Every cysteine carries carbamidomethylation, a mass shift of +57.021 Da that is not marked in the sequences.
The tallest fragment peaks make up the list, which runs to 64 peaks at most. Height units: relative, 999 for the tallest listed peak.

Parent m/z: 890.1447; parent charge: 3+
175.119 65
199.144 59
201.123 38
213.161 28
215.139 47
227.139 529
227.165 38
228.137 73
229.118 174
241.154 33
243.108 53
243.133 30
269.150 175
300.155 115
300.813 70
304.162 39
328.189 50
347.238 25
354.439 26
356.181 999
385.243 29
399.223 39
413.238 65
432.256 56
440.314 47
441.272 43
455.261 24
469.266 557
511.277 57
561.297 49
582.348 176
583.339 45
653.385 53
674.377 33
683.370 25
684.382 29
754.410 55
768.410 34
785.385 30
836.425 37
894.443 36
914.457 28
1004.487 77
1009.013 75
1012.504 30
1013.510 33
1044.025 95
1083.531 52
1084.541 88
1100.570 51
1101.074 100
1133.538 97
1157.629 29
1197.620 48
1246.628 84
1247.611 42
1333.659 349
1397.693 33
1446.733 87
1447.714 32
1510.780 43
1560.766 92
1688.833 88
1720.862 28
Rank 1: (fo)-VVELLADIVQNISLEDSQIEKER
Assignment confidence: 90%
PTMs: formylation on the N-terminus
Calculated mass: 2667.3967 Da
Mass error: +5.8 ppm
Backbone bonds with an ion: 19 of 22
Residues whose order the peaks leave open: V1-V2, D16-Q18
Labelled peaks:
175.119  y1+
304.162  y2+
432.256  y3+
561.297  y4+
674.377  y5+
1004.487  y8+
1133.538  y9+
1246.628  y10+
1333.659  y11+
1446.733  y12+
1560.766  y13+
1688.833  y14+
894.443  y15++
1044.025  y18++
1100.570  y19++
227.139  b2+
356.181  b3+
469.266  b4+
582.348  b5+
653.385  b6+
768.410  b7+
836.425  y14-NH3++
199.144  a2+
328.189  a3+
441.272  a4+
201.123  internal IS
213.161  internal IV
215.139  internal EL-CO
229.118  internal VE
243.108  internal QN
243.133  internal EL
300.155  internal LAD
399.223  internal ADIV
413.238  internal LLAD
455.261  internal IVQN
1101.074  y19++ isotope

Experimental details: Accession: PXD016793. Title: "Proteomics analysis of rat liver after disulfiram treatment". The sample derives from Rattus norvegicus. Experimental condition: strain: Sprague-Dawley; material: liver; treatment: none (standard diet alone); dose: 0 mg/kg body weight; medium: standard diet; time: 12 weeks. Digestion: trypsin. Run on Q Exactive, fragmented with HCD.